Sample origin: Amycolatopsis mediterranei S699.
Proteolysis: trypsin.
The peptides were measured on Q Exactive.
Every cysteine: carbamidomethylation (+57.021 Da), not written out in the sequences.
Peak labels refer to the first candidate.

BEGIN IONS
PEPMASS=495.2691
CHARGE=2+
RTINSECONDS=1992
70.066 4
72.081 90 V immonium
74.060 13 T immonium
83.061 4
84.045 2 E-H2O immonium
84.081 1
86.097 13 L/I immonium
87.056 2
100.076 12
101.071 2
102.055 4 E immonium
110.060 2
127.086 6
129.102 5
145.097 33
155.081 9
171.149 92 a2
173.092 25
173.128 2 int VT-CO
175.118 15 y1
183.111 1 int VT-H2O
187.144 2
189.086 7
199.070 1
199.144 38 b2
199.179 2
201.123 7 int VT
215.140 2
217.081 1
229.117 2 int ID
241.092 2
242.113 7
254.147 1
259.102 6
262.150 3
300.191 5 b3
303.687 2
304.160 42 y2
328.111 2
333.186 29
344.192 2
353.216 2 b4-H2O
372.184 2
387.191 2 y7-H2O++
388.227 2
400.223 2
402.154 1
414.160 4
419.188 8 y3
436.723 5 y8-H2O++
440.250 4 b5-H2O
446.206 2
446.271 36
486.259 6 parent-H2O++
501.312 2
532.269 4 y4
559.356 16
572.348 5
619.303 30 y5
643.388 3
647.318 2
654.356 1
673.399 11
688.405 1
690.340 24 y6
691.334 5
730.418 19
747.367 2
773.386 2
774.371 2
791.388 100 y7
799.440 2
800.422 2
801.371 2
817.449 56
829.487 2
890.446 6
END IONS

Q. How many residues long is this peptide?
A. 9 residues long.

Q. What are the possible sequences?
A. VVTASIDER
Confidence: 0.99
Next best: none in contention
Probable second peptide in the scan: ATSGNLIASR (2+), giving 173.092 b2; 262.150 y2; 333.186 y3; 446.271 y4; 559.356 y5; 673.399 y6; 730.418 y7; 817.449 y8